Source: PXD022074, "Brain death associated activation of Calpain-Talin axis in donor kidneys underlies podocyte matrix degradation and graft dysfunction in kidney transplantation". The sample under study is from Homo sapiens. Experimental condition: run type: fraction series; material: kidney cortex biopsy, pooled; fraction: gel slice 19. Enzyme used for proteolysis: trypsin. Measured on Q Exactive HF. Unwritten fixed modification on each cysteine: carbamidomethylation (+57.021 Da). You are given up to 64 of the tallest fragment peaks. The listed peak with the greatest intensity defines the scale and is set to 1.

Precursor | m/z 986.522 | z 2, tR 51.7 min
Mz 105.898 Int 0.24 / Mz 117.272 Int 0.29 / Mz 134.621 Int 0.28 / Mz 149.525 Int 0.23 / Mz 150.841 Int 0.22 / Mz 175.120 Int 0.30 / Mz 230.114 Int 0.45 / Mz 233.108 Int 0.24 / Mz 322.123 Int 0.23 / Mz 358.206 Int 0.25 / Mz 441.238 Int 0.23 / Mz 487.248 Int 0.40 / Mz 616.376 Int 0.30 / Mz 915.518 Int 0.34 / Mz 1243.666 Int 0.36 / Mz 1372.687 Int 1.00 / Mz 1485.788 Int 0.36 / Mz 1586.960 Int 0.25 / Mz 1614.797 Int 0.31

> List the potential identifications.
- TQKEIEQEAAVELSQLR, probability 99%

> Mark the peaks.
175.120 y1+ | 230.114 b2+ | 358.206 b3+ | 487.248 b4+ | 616.376 y5+ | 915.518 y8+ | 1243.666 y11+ | 1372.687 y12+ | 1485.788 y13+

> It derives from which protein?
Cytochrome b-c1 complex subunit Rieske, mitochondrial (UQCRFS1, P47985), residues 180 to 196.

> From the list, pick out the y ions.
y1, y5, y8, y11, y12 and y13.